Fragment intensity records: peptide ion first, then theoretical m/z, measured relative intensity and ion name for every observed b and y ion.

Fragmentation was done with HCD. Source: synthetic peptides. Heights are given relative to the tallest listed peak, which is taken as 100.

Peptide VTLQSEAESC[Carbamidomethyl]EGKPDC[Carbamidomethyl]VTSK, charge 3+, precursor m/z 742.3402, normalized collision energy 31
147.113 7 y1
201.123 42 b2
234.145 14 y2
314.207 3 b3
335.193 20 y3
403.689 2 y7++
434.261 4 y4
442.266 5 b4
467.737 1 y8++
496.247 3 y9++
529.298 2 b5
560.769 2 y10++
594.292 14 y5
684.300 20 y12++
709.319 3 y6
729.378 1 b7
748.821 14 y13++
784.340 32 y14++
806.371 49 y7
848.861 20 y15++
892.377 100 y16++
934.466 3 y8
956.407 35 y17++
991.488 13 y9
996.438 3 b18++
1012.949 29 y18++
1063.472 10 y19++
1120.530 4 y10
1280.561 5 y11
1367.593 9 y12
1496.636 3 y13
1567.673 2 y14

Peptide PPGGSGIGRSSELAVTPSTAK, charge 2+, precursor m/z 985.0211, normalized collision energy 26
147.113 4 y1
218.150 6 y2
319.198 11 y3
503.282 100 y5
566.293 5 b7
604.330 49 y6
633.826 5 b14++
683.360 7 b15++
703.398 9 y7
733.884 16 b16++
774.436 11 y8
825.926 5 b18++
876.450 13 b19++
887.520 8 y9
887.968 23 y19++
911.968 39 b20++
936.495 38 y20++
953.480 6 b11
1082.522 7 b12
1195.607 9 b13
1266.644 8 b14
1365.712 33 b15
1403.749 4 y14
1466.760 44 b16

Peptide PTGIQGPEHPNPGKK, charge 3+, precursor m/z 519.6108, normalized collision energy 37
147.113 71 y1
199.108 42 b2
256.129 33 b3
272.166 8 y5++
275.208 15 y2
320.692 10 y6++
369.213 14 b4
389.222 8 y7++
429.282 82 y4
497.272 8 b5
502.270 11 y9++
530.780 29 y10++
543.325 13 y5
554.293 8 b6
564.775 9 b11++
594.810 10 y11++
640.378 100 y6
679.862 34 y13++
730.386 26 y14++
777.437 14 y7
780.389 13 b8
1003.532 18 y9
1060.553 56 y10

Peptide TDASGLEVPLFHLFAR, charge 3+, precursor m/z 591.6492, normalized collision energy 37
175.119 16 y1
217.082 33 b2
246.156 9 y2
393.224 9 y3
395.722 9 y6++
500.790 34 y8++
506.309 14 y4
643.367 16 y5
790.436 18 y6
903.520 11 y7
1000.573 100 y8
1099.641 9 y9
1228.684 8 y10

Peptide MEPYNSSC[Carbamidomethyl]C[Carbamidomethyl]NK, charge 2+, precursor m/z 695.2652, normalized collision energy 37
147.113 14 y1
261.090 37 b2
261.156 22 y2
421.186 30 y3
565.224 19 y9++
581.217 35 y4
668.249 37 y5
755.281 60 y6
869.324 100 y7
1032.387 65 y8
1129.440 34 y9

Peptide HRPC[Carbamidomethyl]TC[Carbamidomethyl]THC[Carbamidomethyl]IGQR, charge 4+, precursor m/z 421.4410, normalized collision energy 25
147.587 19 b2++
175.119 14 y1
294.167 13 b2
317.160 29 y5++
350.817 31 b8+++
360.199 100 y3
385.690 13 y6++
404.160 62 b9+++
457.192 16 b7++
463.866 33 y11+++
473.283 78 y4
503.548 16 b12+++
515.899 38 y12+++
516.229 12 y8++
525.721 31 b8++
605.737 18 b9++
633.314 81 y5
695.295 14 y11++

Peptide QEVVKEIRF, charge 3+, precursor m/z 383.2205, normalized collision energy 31
166.086 6 y1
258.108 4 b2
322.187 16 y2
346.708 20 y5++
396.242 12 y6++
435.271 51 y3
510.298 3 y8++
564.314 100 y4
692.409 56 y5
791.477 20 y6

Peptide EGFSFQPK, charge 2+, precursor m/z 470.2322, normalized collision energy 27
147.113 7 y1
187.071 9 b2
244.166 100 y2
303.666 5 y5++
334.140 2 b3
372.224 20 y3
377.200 12 y6++
421.172 1 b4
519.293 46 y4
606.325 94 y5
696.299 1 b6
753.393 15 y6
810.414 8 y7

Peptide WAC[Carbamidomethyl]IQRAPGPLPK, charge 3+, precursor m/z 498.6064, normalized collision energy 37
147.113 23 y1
244.166 100 y2
258.124 4 b2
357.250 2 y3
418.154 2 b3
454.302 3 y4
482.290 5 y9++
511.324 3 y5
520.758 1 b9++
538.832 4 y10++
608.377 9 y6
618.848 11 y11++
654.366 20 y12++
674.353 2 b12++
835.515 5 y8
963.573 4 y9
1040.509 3 b9
1076.657 3 y10

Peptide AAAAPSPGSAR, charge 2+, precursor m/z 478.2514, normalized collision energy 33
143.081 27 b2
175.119 3 y1
214.119 64 b3
244.135 8 y5++
246.156 1 y2
285.156 7 b4
287.651 2 y6++
333.188 1 y3
336.177 18 y7++
371.696 3 y8++
382.208 1 b5
390.210 2 y4
469.241 1 b6
487.262 24 y5
574.294 10 y6
671.347 100 y7
742.384 9 y8
813.421 8 y9
884.458 1 y10

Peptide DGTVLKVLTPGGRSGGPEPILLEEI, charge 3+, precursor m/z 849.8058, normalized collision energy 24
132.102 11 y1
261.145 15 y2
357.213 4 b7++
373.172 6 b4
390.187 13 y3
486.256 4 b5
503.271 11 y4
614.351 2 b6
616.355 8 y5
713.419 3 b7
748.415 3 b16++
810.933 8 y16++
826.492 12 y7
826.503 12 b8
861.457 66 y17++
861.463 66 b18++
909.989 5 b19++
917.999 2 y18++
927.551 10 b9
966.531 96 b20++
967.533 18 y19++
1023.073 100 b21++
1079.615 50 b22++
1144.136 43 b23++
1208.658 10 b24++